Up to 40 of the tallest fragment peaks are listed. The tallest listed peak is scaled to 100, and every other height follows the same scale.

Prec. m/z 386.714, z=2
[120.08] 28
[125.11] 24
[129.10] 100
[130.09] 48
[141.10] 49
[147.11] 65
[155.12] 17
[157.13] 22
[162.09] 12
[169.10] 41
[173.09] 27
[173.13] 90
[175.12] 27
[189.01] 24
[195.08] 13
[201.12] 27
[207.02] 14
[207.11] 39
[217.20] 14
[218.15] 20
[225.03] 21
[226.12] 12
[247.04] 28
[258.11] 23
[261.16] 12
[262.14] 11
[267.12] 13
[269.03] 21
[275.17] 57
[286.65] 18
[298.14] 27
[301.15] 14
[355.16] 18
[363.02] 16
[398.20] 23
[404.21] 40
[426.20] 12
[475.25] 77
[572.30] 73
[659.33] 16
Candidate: LSPAEGAK
Assignment confidence: 99%
Molecular formula: C33H57N9O12; Termini: one end was not made by the enzyme
Ions assigned: 147.11 (y1) | 218.15 (y2) | 275.17 (y3) | 404.21 (y4) | 475.25 (y5) | 572.30 (y6) | 286.65 (y6^2) | 659.33 (y7) | 201.12 (b2) | 129.10 (y1-H2O) | 130.09 (y1-NH3) | 173.13 (a2) | 141.10 (PA-CO internal) | 169.10 (PA internal) | 258.11 (AEG internal) | 298.14 (PAE internal) | 355.16 (PAEG internal) | 426.20 (PAEGA internal)

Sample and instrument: Species listed for the study: Candida albicans and Proteus mirabilis HI4320. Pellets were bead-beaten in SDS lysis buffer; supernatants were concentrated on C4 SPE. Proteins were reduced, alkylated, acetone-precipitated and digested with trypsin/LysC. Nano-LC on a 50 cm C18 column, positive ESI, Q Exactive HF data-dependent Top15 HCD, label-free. The protease here was trypsin. Instrument: Q Exactive HF.